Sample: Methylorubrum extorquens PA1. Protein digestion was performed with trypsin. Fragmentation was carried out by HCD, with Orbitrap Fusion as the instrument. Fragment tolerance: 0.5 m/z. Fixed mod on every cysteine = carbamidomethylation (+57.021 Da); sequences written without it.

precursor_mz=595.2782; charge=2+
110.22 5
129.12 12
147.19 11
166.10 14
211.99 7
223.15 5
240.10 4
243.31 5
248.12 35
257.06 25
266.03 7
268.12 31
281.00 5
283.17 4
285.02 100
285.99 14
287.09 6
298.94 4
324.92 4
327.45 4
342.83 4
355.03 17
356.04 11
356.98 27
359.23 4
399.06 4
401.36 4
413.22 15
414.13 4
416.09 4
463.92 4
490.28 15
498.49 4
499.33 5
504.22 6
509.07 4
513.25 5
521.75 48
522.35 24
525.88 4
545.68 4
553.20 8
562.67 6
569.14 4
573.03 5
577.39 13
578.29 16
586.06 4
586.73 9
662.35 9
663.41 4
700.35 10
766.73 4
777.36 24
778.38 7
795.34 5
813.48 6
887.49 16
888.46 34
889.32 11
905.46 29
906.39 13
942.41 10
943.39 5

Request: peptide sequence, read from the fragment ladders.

The precursor appears at m/z 595.2782 with charge 2+; its neutral mass is 1188.542 Da.

y-ion ladder, read starting at the C-terminus, from H2O plus a proton (19.018):
y1 147.19: +128.17 = K/Q
y2 248.12: +100.93 = T
y4 490.28: +242.16 = a gap that may be E + L/I, or K/Q + N (this step gives no order)
y6 662.35: +172.07 = a gap that may be A + T, or D + G (this step gives no order)
y7 777.36: +115.01 = D
y8 905.46: +128.10 = K/Q
MH+ exceeds the last y ion by 284.09, corresponding to a gap that may be F + H, or H + M(+15.99), or K/Q + R (this step gives no order)

b fragments, read from the N-terminus, starting with one proton (1.007):
b2 285.02: +284.01 = a gap that may be F + H, or H + M(+15.99), or K/Q + R (this step gives no order)
b3 413.22: +128.20 = K/Q
b(n) 700.35: +287.13 = a gap that may be M + R, or T + W (this step gives no order)
b(n) 813.48: +113.13 = L/I
b(n) 942.41: +128.93 = E
MH+ minus water minus the last b ion: 229.13 = a gap that may be D + N, or K/Q + T (this step gives no order)

So far the sequence reads [284.01 Da](K/Q)D[172.07 Da]LET(K/Q), with masses in place of the unread parts. Leu and Ile weigh the same, so both are written L.

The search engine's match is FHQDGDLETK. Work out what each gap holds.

284.01: FH, 284.127 by calculation
172.07: GD, 172.048 by calculation
Total: 1188.541 Da calculated, 1188.542 Da from the precursor.

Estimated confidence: very high
What each peak is:
immonium H	110.22
y1-H2O	129.12
y1	147.19
y2	248.12
a2	257.06
b2	285.02
y3-H2O	359.23
b3	413.22
b3 M+1	414.13
y4	490.28
y9^2+	521.75
y6	662.35
y6 M+1	663.41
b6	700.35
y7	777.36
y7 M+1	778.38
b7-H2O	795.34
b7	813.48
y8-H2O	887.49
y8	905.46
y8 M+1	906.39
b8	942.41
b8 M+1	943.39